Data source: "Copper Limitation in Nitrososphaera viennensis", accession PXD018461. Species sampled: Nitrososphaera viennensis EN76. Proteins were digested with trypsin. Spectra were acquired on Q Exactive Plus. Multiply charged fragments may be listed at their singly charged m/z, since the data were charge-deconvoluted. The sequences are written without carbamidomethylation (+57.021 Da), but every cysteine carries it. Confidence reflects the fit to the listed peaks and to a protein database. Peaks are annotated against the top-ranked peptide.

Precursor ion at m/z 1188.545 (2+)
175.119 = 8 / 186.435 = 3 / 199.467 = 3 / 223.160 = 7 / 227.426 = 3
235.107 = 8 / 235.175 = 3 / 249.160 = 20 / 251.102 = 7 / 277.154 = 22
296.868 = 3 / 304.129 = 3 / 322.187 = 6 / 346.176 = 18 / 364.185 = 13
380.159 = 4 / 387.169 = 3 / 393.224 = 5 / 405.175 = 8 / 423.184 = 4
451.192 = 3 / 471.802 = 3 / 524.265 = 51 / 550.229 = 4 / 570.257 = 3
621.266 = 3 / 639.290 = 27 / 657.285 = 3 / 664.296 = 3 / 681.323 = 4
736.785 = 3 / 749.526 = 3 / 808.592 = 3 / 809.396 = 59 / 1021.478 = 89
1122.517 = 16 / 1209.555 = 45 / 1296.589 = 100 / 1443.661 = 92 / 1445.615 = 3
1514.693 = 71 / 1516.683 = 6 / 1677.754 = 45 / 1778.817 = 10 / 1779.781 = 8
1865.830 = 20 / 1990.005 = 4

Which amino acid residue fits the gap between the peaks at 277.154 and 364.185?
The gap equals 87.031 and corresponds to serine (S), which has a residue mass of 87.032.

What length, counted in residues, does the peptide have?
It has 21 residues.

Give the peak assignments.
175.119 (y1 +R), 322.187 (y2 +F), 393.224 (y3 +A), 524.265 (y4 +M), 639.290 (y5 +D), 809.396 (y7 +GI), 1021.478 (y9 +PD), 1122.517 (y10 +T), 1209.555 (y11 +S), 1296.589 (y12 +S), 1443.661 (y13 +F), 1514.693 (y14 +A), 1677.754 (y15 +Y), 1778.817 (y16 +T), 1865.830 (y17 +S), 277.154 (b2 +IY), 364.185 (b3 +S), 346.176 (b3-H2O), 681.323 (b6-H2O), 249.160 (a2), 235.107 (internal SF), 251.102 (internal YS), 423.184 (internal SFST)

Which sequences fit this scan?
IYSFSTYAFSSTPDGIDMAFR
Confidence: firm, 99%